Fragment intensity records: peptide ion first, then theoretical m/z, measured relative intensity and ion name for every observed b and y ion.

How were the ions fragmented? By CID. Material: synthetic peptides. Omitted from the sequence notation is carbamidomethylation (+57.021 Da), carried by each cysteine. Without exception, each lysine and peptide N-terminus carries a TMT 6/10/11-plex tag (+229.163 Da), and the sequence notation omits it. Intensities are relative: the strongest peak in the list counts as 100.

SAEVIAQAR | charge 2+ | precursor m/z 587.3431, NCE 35
175.119 25 = y1
246.156 7 = y2
279.672 1 = y5++
317.202 26 = b1
329.206 4 = y6++
374.215 6 = y3
388.239 20 = b2
393.727 7 = y7++
429.246 6 = y8++
445.252 19 = y4
517.282 78 = b3
558.336 39 = y5
616.350 81 = b4
657.404 58 = y6
729.434 100 = b5
786.447 32 = y7
800.472 61 = b6
857.484 48 = y8
928.530 55 = b7
999.567 57 = b8

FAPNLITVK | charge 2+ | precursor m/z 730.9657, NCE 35
376.276 32 = y1
377.239 45 = b1
448.276 62 = b2
475.344 13 = y2
542.850 1 = y8++
545.328 1 = b3
576.392 42 = y3
659.371 8 = b4
689.476 21 = y4
772.456 18 = b5
802.560 6 = y5
885.540 24 = b6
916.603 4 = y6
986.587 12 = b7
1013.656 100 = y7
1084.693 29 = y8
1085.656 21 = b8

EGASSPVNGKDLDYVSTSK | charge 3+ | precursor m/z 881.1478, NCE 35
359.213 4 = b1
376.276 4 = y1
416.234 3 = b2
463.308 5 = y2
487.271 6 = b3
564.355 4 = y3
574.303 7 = b4
651.387 15 = y4
661.335 12 = b5
750.456 15 = y5
758.388 14 = b6
807.461 6 = y10++
835.972 100 = y11++
857.457 12 = b7
864.962 36 = b13++
892.993 1 = y12++
913.519 41 = y6
946.494 9 = b14++
971.500 5 = b8
991.054 10 = y14++
996.028 8 = b15++
1028.521 7 = b9
1034.570 4 = y15++
1039.544 2 = b16++
1113.604 1 = y17++
1133.584 3 = b18++
1141.630 18 = y8
1256.657 4 = y9
1670.937 2 = y11